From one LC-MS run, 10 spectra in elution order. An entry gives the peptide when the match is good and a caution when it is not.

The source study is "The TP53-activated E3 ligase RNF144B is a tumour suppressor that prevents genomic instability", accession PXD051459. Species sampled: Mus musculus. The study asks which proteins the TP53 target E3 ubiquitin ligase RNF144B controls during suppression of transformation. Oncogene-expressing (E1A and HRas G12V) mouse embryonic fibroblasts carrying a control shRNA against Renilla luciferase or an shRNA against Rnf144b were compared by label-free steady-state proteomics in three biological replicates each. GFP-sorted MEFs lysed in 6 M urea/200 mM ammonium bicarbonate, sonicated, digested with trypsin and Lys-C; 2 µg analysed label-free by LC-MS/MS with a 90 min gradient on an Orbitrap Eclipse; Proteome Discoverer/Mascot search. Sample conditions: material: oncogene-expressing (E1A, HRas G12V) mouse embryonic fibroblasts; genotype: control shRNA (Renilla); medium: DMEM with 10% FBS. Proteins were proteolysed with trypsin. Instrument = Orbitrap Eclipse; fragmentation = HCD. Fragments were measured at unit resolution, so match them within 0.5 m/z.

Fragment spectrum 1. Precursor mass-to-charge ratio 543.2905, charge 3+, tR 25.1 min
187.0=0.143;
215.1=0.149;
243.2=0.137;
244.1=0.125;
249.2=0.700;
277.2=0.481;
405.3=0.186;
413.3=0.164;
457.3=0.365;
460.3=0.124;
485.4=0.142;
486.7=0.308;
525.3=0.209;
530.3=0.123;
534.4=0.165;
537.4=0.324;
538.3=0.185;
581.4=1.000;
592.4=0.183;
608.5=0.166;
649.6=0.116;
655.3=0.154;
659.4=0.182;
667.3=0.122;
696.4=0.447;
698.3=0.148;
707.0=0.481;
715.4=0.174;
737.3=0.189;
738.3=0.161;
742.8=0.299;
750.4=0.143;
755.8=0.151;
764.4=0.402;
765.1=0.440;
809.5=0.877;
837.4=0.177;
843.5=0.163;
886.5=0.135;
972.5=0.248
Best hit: RVTNAISPESSPGVGR at M+1
Conf.: tentative, 45%
Competing matches: something else (tentative, 55%)
Peak annotations:
187.0=0.143 = ?;
215.1=0.149 = y2-NH3;
243.2=0.137 = y5++;
244.1=0.125 = ?;
249.2=0.700 = ?;
277.2=0.481 = ?;
405.3=0.186 = ?;
413.3=0.164 = ?;
457.3=0.365 = ?;
460.3=0.124 = ?;
485.4=0.142 = y5;
486.7=0.308 = y10++;
525.3=0.209 = b5-NH3;
530.3=0.123 = ?;
534.4=0.165 = y11-H2O++;
537.4=0.324 = precursor-H2O+++;
538.3=0.185 = ?;
581.4=1.000 = ?;
592.4=0.183 = ?;
608.5=0.166 = ?;
649.6=0.116 = ?;
655.3=0.154 = b6;
659.4=0.182 = y7;
667.3=0.122 = ?;
696.4=0.447 = ?;
698.3=0.148 = b14++;
707.0=0.481 = ?;
715.4=0.174 = ?;
737.3=0.189 = ?;
738.3=0.161 = ?;
742.8=0.299 = ?;
750.4=0.143 = ?;
755.8=0.151 = ?;
764.4=0.402 = ?;
765.1=0.440 = ?;
809.5=0.877 = ?;
837.4=0.177 = ?;
843.5=0.163 = ?;
886.5=0.135 = ?;
972.5=0.248 = y10

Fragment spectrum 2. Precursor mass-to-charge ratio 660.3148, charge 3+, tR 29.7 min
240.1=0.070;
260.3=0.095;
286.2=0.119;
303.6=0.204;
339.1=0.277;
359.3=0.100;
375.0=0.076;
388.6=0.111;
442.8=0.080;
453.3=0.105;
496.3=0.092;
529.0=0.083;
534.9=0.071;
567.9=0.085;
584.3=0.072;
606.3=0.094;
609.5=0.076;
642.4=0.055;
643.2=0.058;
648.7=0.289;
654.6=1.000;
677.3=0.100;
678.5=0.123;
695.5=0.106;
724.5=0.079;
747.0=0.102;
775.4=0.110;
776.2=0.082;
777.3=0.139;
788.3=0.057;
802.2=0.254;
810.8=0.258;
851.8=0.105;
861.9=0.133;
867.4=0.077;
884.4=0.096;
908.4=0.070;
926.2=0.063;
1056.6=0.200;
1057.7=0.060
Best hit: QQTQ[Deamidated]HAVEGDC[Carbamidomethyl]DIHVLK
Conf.: good, 85%
Competing matches: Q[Deamidated]QTQHAVEGDC[Carbamidomethyl]DIHVLK (speculative, 5%); QQ[Deamidated]TQHAVEGDC[Carbamidomethyl]DIHVLK (speculative, 5%)
Too few site-determining ions to place the modification firmly.
Peak annotations, taking the likeliest candidate:
240.1=0.070 = b2-NH3;
260.3=0.095 = y2;
286.2=0.119 = ?;
303.6=0.204 = ?;
339.1=0.277 = ?;
359.3=0.100 = y3;
375.0=0.076 = ?;
388.6=0.111 = ?;
442.8=0.080 = y7++;
453.3=0.105 = b8-H2O++;
496.3=0.092 = y4;
529.0=0.083 = y9++;
534.9=0.071 = ?;
567.9=0.085 = ?;
584.3=0.072 = y10-H2O++;
606.3=0.094 = b5-H2O;
609.5=0.076 = y5;
642.4=0.055 = ?;
643.2=0.058 = ?;
648.7=0.289 = ?;
654.6=1.000 = precursor-H2O+++;
677.3=0.100 = ?;
678.5=0.123 = y12++;
695.5=0.106 = b6;
724.5=0.079 = y6;
747.0=0.102 = y13++;
775.4=0.110 = ?;
776.2=0.082 = ?;
777.3=0.139 = b7-NH3;
788.3=0.057 = ?;
802.2=0.254 = ?;
810.8=0.258 = b14++;
851.8=0.105 = ?;
861.9=0.133 = y15++;
867.4=0.077 = y7-NH3;
884.4=0.096 = y7;
908.4=0.070 = ?;
926.2=0.063 = y16++;
1056.6=0.200 = y9;
1057.7=0.060 = y9 isotope

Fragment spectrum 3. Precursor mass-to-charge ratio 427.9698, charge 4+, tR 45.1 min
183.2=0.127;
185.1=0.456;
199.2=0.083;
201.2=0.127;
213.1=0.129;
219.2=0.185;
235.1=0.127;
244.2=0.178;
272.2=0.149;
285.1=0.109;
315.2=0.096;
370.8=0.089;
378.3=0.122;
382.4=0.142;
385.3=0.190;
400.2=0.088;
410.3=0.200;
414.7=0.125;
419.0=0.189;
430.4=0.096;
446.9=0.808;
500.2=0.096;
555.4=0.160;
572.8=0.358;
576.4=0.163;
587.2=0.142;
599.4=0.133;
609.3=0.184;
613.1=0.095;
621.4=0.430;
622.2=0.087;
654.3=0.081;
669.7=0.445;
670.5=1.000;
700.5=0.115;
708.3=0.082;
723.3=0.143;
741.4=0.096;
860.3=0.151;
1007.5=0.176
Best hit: VLSAPPHFHFGQTN[Deamidated]R
Conf.: fair, 80%
Competing matches: VLSAPPHFHFGQ[Deamidated]TNR (speculative, 15%)
Too few site-determining ions to place the modification firmly.
Peak annotations, taking the likeliest candidate:
183.2=0.127 = ?;
185.1=0.456 = a2;
199.2=0.083 = ?;
201.2=0.127 = ?;
213.1=0.129 = b2;
219.2=0.185 = ?;
235.1=0.127 = ?;
244.2=0.178 = ?;
272.2=0.149 = a3;
285.1=0.109 = ?;
315.2=0.096 = ?;
370.8=0.089 = ?;
378.3=0.122 = ?;
382.4=0.142 = y9+++;
385.3=0.190 = ?;
400.2=0.088 = ?;
410.3=0.200 = ?;
414.7=0.125 = y10+++;
419.0=0.189 = ?;
430.4=0.096 = ?;
446.9=0.808 = y11+++;
500.2=0.096 = ?;
555.4=0.160 = ?;
572.8=0.358 = y9++;
576.4=0.163 = y5;
587.2=0.142 = ?;
599.4=0.133 = ?;
609.3=0.184 = ?;
613.1=0.095 = ?;
621.4=0.430 = y10++;
622.2=0.087 = ?;
654.3=0.081 = ?;
669.7=0.445 = y11++;
670.5=1.000 = ?;
700.5=0.115 = ?;
708.3=0.082 = ?;
723.3=0.143 = y6;
741.4=0.096 = ?;
860.3=0.151 = y7;
1007.5=0.176 = y8

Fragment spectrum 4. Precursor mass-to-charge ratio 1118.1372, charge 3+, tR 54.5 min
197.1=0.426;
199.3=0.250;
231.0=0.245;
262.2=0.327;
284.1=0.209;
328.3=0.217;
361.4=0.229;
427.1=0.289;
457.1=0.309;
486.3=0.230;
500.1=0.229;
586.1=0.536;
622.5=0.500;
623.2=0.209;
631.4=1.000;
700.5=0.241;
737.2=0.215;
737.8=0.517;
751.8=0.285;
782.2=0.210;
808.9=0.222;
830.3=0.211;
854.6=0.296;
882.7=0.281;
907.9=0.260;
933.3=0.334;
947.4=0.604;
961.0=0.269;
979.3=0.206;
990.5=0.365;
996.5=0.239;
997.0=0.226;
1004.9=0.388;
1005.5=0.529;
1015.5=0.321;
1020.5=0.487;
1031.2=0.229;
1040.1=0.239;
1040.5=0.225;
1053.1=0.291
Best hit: VPTEEEDGSSLEADMEC[Carbamidomethyl]PN[Deamidated]QRPTESSDVDK
Conf.: fair, 75%
Competing matches: VPTEEEDGSSLEADMEC[Carbamidomethyl]PNQ[Deamidated]RPTESSDVDK (speculative, 5%); something else (speculative, 20%)
Too few site-determining ions to place the modification firmly.
Peak annotations, taking the likeliest candidate:
197.1=0.426 = b2;
199.3=0.250 = ?;
231.0=0.245 = ?;
262.2=0.327 = y2;
284.1=0.209 = ?;
328.3=0.217 = ?;
361.4=0.229 = y3;
427.1=0.289 = b4;
457.1=0.309 = ?;
486.3=0.230 = ?;
500.1=0.229 = ?;
586.1=0.536 = ?;
622.5=0.500 = ?;
623.2=0.209 = ?;
631.4=1.000 = y11++;
700.5=0.241 = ?;
737.2=0.215 = y19+++ or y13++;
737.8=0.517 = ?;
751.8=0.285 = ?;
782.2=0.210 = b7-H2O;
808.9=0.222 = ?;
830.3=0.211 = ?;
854.6=0.296 = ?;
882.7=0.281 = ?;
907.9=0.260 = ?;
933.3=0.334 = y25+++;
947.4=0.604 = y16++;
961.0=0.269 = ?;
979.3=0.206 = ?;
990.5=0.365 = ?;
996.5=0.239 = ?;
997.0=0.226 = ?;
1004.9=0.388 = y17++;
1005.5=0.529 = ?;
1015.5=0.321 = ?;
1020.5=0.487 = ?;
1031.2=0.229 = ?;
1040.1=0.239 = ?;
1040.5=0.225 = y18++;
1053.1=0.291 = y28+++

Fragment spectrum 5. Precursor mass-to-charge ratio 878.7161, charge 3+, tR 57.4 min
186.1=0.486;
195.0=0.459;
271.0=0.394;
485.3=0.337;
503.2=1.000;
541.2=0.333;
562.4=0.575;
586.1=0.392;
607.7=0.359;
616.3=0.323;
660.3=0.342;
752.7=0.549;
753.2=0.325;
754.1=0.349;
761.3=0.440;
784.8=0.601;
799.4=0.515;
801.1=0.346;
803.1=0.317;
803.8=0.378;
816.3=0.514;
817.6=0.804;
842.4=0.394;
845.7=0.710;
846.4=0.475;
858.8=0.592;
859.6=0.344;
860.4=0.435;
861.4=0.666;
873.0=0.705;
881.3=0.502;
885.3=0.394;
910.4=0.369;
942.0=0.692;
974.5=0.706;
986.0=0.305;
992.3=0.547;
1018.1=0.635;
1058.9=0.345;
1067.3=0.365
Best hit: GGALEGDSEESVSSN[Deamidated]GGHFAELPC[Carbamidomethyl]AR
Conf.: fair, 80%
Competing matches: something else (speculative, 20%)
Peak annotations:
186.1=0.486 = b3;
195.0=0.459 = ?;
271.0=0.394 = ?;
485.3=0.337 = b6 or y4-H2O;
503.2=1.000 = y4;
541.2=0.333 = ?;
562.4=0.575 = ?;
586.1=0.392 = ?;
607.7=0.359 = ?;
616.3=0.323 = y5;
660.3=0.342 = ?;
752.7=0.549 = y14++;
753.2=0.325 = ?;
754.1=0.349 = ?;
761.3=0.440 = ?;
784.8=0.601 = ?;
799.4=0.515 = ?;
801.1=0.346 = ?;
803.1=0.317 = ?;
803.8=0.378 = ?;
816.3=0.514 = y7 or b9;
817.6=0.804 = ?;
842.4=0.394 = ?;
845.7=0.710 = y16++;
846.4=0.475 = ?;
858.8=0.592 = ?;
859.6=0.344 = ?;
860.4=0.435 = ?;
861.4=0.666 = ?;
873.0=0.705 = precursor-H2O+++;
881.3=0.502 = ?;
885.3=0.394 = ?;
910.4=0.369 = y17++ or b19++;
942.0=0.692 = ?;
974.5=0.706 = y18++;
986.0=0.305 = ?;
992.3=0.547 = ?;
1018.1=0.635 = y19++;
1058.9=0.345 = ?;
1067.3=0.365 = ?

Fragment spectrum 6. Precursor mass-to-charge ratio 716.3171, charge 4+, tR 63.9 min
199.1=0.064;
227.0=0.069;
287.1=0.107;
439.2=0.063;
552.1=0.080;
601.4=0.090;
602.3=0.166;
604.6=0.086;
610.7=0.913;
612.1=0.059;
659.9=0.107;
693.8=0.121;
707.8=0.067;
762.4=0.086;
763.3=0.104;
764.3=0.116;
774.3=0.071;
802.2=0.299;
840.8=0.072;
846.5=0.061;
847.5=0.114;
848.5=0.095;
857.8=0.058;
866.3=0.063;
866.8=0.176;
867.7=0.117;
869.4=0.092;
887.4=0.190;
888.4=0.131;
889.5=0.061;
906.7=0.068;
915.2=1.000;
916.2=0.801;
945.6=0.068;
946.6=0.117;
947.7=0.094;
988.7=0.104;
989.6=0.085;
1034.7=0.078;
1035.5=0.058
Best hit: EKEEEELFPESERPEMLSEQEHM
Conf.: good, 90%
Peak annotations:
199.1=0.064 = ?;
227.0=0.069 = ?;
287.1=0.107 = y2;
439.2=0.063 = ?;
552.1=0.080 = ?;
601.4=0.090 = ?;
602.3=0.166 = ?;
604.6=0.086 = ?;
610.7=0.913 = y15+++;
612.1=0.059 = ?;
659.9=0.107 = ?;
693.8=0.121 = y11++;
707.8=0.067 = ?;
762.4=0.086 = ?;
763.3=0.104 = ?;
764.3=0.116 = ?;
774.3=0.071 = b6;
802.2=0.299 = y13++;
840.8=0.072 = ?;
846.5=0.061 = ?;
847.5=0.114 = ?;
848.5=0.095 = ?;
857.8=0.058 = ?;
866.3=0.063 = ?;
866.8=0.176 = y14++;
867.7=0.117 = ?;
869.4=0.092 = b7-H2O or y21+++;
887.4=0.190 = b7;
888.4=0.131 = b7 isotope;
889.5=0.061 = ?;
906.7=0.068 = ?;
915.2=1.000 = y15++;
916.2=0.801 = ?;
945.6=0.068 = ?;
946.6=0.117 = ?;
947.7=0.094 = ?;
988.7=0.104 = y16++;
989.6=0.085 = ?;
1034.7=0.078 = b8;
1035.5=0.058 = b8 isotope

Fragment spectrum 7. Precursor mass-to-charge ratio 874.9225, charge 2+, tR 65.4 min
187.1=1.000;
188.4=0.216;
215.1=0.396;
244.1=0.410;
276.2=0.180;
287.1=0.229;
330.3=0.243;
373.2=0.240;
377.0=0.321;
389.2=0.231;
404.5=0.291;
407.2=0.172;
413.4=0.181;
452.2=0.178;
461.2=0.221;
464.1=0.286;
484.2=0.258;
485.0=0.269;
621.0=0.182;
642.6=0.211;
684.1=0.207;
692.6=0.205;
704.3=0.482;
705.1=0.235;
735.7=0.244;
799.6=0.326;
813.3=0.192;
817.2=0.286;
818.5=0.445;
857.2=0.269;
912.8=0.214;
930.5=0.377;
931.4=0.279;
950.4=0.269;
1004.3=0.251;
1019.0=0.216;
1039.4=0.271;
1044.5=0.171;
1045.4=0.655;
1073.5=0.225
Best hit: TISEC[Carbamidomethyl]LNLINEGC[Carbamidomethyl]PK at M+1
Conf.: firm, 99%
Peak annotations:
187.1=1.000 = a2;
188.4=0.216 = ?;
215.1=0.396 = b2;
244.1=0.410 = y2;
276.2=0.180 = ?;
287.1=0.229 = ?;
330.3=0.243 = ?;
373.2=0.240 = ?;
377.0=0.321 = ?;
389.2=0.231 = ?;
404.5=0.291 = ?;
407.2=0.172 = ?;
413.4=0.181 = b4-H2O;
452.2=0.178 = ?;
461.2=0.221 = y4;
464.1=0.286 = ?;
484.2=0.258 = ?;
485.0=0.269 = ?;
621.0=0.182 = ?;
642.6=0.211 = ?;
684.1=0.207 = ?;
692.6=0.205 = ?;
704.3=0.482 = y6 or b6;
705.1=0.235 = ?;
735.7=0.244 = ?;
799.6=0.326 = ?;
813.3=0.192 = ?;
817.2=0.286 = y7;
818.5=0.445 = b7;
857.2=0.269 = ?;
912.8=0.214 = ?;
930.5=0.377 = y8;
931.4=0.279 = ?;
950.4=0.269 = ?;
1004.3=0.251 = ?;
1019.0=0.216 = ?;
1039.4=0.271 = ?;
1044.5=0.171 = y9 or b9;
1045.4=0.655 = ?;
1073.5=0.225 = ?

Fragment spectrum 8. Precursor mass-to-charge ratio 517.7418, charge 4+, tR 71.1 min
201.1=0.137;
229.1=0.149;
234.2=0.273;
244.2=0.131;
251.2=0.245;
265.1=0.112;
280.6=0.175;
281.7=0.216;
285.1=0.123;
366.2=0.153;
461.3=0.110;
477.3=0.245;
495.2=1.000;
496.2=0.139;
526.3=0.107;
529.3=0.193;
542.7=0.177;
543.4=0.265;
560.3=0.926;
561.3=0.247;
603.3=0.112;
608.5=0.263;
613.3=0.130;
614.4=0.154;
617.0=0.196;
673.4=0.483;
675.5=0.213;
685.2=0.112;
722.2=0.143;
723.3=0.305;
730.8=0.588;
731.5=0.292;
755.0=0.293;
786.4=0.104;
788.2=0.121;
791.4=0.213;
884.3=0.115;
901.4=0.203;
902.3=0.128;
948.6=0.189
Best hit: HLN[Deamidated]EIDLFHC[Carbamidomethyl]IDPNDSK
Conf.: firm, 98%
Peak annotations:
201.1=0.137 = ?;
229.1=0.149 = ?;
234.2=0.273 = y2;
244.2=0.131 = ?;
251.2=0.245 = b2;
265.1=0.112 = ?;
280.6=0.175 = ?;
281.7=0.216 = ?;
285.1=0.123 = ?;
366.2=0.153 = b3;
461.3=0.110 = ?;
477.3=0.245 = b4-H2O;
495.2=1.000 = b4;
496.2=0.139 = b4 isotope;
526.3=0.107 = ?;
529.3=0.193 = ?;
542.7=0.177 = ?;
543.4=0.265 = y9++;
560.3=0.926 = y5;
561.3=0.247 = y5 isotope;
603.3=0.112 = ?;
608.5=0.263 = ?;
613.3=0.130 = ?;
614.4=0.154 = ?;
617.0=0.196 = y10++;
673.4=0.483 = y11++;
675.5=0.213 = ?;
685.2=0.112 = ?;
722.2=0.143 = ?;
723.3=0.305 = b6;
730.8=0.588 = y12++;
731.5=0.292 = ?;
755.0=0.293 = b12++;
786.4=0.104 = ?;
788.2=0.121 = ?;
791.4=0.213 = ?;
884.3=0.115 = ?;
901.4=0.203 = ?;
902.3=0.128 = ?;
948.6=0.189 = y8

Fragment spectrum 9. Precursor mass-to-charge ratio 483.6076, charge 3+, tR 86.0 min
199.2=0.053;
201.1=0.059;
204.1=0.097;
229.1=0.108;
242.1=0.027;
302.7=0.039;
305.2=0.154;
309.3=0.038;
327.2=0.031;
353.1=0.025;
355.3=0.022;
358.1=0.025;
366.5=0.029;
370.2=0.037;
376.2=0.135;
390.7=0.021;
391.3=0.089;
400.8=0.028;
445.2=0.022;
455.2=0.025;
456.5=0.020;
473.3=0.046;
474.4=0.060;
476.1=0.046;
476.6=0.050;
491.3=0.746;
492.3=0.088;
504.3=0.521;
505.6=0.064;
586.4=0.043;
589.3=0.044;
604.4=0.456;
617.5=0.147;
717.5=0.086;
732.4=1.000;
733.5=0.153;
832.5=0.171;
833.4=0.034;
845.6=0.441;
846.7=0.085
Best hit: RSFLLDLLN[Deamidated]ATGK
Conf.: firm, 99%
Peak annotations:
199.2=0.053 = ?;
201.1=0.059 = ?;
204.1=0.097 = y2;
229.1=0.108 = ?;
242.1=0.027 = ?;
302.7=0.039 = y6++;
305.2=0.154 = y3;
309.3=0.038 = b5++;
327.2=0.031 = ?;
353.1=0.025 = ?;
355.3=0.022 = ?;
358.1=0.025 = ?;
366.5=0.029 = ?;
370.2=0.037 = ?;
376.2=0.135 = y4;
390.7=0.021 = ?;
391.3=0.089 = b3;
400.8=0.028 = ?;
445.2=0.022 = ?;
455.2=0.025 = ?;
456.5=0.020 = ?;
473.3=0.046 = ?;
474.4=0.060 = ?;
476.1=0.046 = ?;
476.6=0.050 = ?;
491.3=0.746 = y5;
492.3=0.088 = y5 isotope;
504.3=0.521 = b4;
505.6=0.064 = ?;
586.4=0.043 = ?;
589.3=0.044 = ?;
604.4=0.456 = y6;
617.5=0.147 = b5;
717.5=0.086 = y7;
732.4=1.000 = b6;
733.5=0.153 = b6 isotope;
832.5=0.171 = y8;
833.4=0.034 = y8 isotope;
845.6=0.441 = b7;
846.7=0.085 = b7 isotope

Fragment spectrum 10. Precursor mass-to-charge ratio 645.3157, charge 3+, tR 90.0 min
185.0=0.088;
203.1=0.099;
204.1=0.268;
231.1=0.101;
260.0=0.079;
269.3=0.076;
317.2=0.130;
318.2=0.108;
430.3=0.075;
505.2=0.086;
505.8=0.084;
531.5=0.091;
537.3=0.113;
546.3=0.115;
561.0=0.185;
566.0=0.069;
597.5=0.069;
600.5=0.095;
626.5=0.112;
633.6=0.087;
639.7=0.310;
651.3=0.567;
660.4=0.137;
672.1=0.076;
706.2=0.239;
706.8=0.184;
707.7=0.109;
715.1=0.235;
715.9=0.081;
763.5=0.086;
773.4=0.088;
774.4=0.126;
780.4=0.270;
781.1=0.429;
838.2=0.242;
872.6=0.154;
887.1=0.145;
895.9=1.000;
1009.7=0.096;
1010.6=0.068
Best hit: GSN[Deamidated]DMQYQHVIETLIGK
Conf.: fair, 75%
Competing matches: GSNDMQYQ[Deamidated]HVIETLIGK (speculative, 10%); something else (speculative, 15%)
Too few site-determining ions to place the modification firmly.
Peak annotations, taking the likeliest candidate:
185.0=0.088 = ?;
203.1=0.099 = ?;
204.1=0.268 = y2;
231.1=0.101 = ?;
260.0=0.079 = b3;
269.3=0.076 = ?;
317.2=0.130 = y3;
318.2=0.108 = ?;
430.3=0.075 = y4;
505.2=0.086 = y9++;
505.8=0.084 = ?;
531.5=0.091 = y5 or b9++;
537.3=0.113 = ?;
546.3=0.115 = ?;
561.0=0.185 = ?;
566.0=0.069 = ?;
597.5=0.069 = y15+++;
600.5=0.095 = ?;
626.5=0.112 = y16+++;
633.6=0.087 = ?;
639.7=0.310 = precursor-H2O+++;
651.3=0.567 = y11++;
660.4=0.137 = y6;
672.1=0.076 = ?;
706.2=0.239 = ?;
706.8=0.184 = ?;
707.7=0.109 = ?;
715.1=0.235 = y12++;
715.9=0.081 = ?;
763.5=0.086 = ?;
773.4=0.088 = y7;
774.4=0.126 = ?;
780.4=0.270 = y13++;
781.1=0.429 = ?;
838.2=0.242 = y14++;
872.6=0.154 = y8;
887.1=0.145 = ?;
895.9=1.000 = y15++;
1009.7=0.096 = y9;
1010.6=0.068 = y9 isotope